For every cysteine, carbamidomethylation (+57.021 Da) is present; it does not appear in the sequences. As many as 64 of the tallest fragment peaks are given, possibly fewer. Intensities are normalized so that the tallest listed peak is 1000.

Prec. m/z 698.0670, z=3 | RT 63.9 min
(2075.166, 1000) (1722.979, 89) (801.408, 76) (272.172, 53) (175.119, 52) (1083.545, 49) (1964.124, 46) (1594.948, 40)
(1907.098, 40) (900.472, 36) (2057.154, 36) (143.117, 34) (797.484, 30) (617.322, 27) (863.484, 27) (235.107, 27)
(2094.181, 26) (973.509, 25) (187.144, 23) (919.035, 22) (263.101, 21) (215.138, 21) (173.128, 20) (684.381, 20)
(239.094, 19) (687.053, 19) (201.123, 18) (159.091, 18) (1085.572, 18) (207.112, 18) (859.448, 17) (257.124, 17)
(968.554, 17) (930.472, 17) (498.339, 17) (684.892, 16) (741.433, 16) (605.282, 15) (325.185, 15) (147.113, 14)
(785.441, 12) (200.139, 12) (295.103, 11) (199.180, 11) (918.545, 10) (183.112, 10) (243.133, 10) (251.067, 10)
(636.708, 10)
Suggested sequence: QGALELIK(+14.02)K(+14.02)GYTQQLAFR
Certainty: 0.85
PTMs: methylation on K8 and methylation on K9 | Calculated monoisotopic mass: 2091.1841 Da | Mass error: -2.3 ppm | Neutral mass: 2091.179 Da | Order not fixed by the main ion series: G10-Y11, T12-F17
Annotation: [(175.119, "y1"), (863.484, "y7"), (1083.545, "y9"), (684.381, "y11++"), (797.484, "y13++"), (1722.979, "y14"), (918.545, "y15++"), (1907.098, "y16"), (1964.124, "y17"), (257.124, "b3"), (785.441, "b14-NH3++")]

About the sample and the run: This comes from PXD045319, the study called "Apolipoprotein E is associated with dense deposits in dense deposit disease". The biological material was derived from Homo sapiens. Experimental condition: material: laser-microdissected glomeruli (FFPE kidney biopsy); clinical group: dense deposit disease. Protease used: trypsin.